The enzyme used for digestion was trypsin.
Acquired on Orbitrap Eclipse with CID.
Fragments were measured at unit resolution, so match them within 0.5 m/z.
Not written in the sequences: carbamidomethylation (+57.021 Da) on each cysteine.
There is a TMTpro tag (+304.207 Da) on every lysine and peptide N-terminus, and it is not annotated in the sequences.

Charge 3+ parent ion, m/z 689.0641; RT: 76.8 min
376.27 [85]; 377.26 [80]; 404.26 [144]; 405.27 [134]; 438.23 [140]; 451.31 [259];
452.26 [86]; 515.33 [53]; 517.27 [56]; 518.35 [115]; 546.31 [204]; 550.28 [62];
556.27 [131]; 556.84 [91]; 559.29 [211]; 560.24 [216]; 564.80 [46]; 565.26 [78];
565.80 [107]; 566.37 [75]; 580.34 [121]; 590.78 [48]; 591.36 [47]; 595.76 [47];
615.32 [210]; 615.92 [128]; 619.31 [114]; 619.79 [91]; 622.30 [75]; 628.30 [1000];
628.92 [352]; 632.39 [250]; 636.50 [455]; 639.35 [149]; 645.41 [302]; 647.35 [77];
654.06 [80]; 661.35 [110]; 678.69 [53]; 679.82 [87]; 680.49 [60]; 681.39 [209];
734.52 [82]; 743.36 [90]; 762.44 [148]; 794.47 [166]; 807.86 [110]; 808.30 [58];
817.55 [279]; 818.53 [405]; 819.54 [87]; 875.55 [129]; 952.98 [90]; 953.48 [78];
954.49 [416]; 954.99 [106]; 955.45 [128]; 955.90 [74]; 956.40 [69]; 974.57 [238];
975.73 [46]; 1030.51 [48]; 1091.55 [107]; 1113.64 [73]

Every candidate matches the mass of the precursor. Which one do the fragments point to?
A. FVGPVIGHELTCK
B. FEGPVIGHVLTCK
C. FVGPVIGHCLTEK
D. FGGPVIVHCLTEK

Answer D: FGGPVIVHCLTEK. Matched fragment ions of the b and y series: 9 for A, 6 for B, 14 for C and 16 for D.

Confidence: 99%
Peak annotations: 451.31 [y1], 580.34 [y2], 681.39 [y3], 794.47 [y4], 954.49 [y5], 1091.55 [y6], 546.31 [y6++], 595.76 [y7++], 762.44 [b5], 875.55 [b6], 438.23 [b6++], 974.57 [b7], 556.27 [b8++], 636.50 [b9++], 743.36 [b11++], 645.41 [b4-H2O], 734.52 [b11-H2O++ or a5], 807.86 [b12++ or y12++], 975.73 [b7 iso1]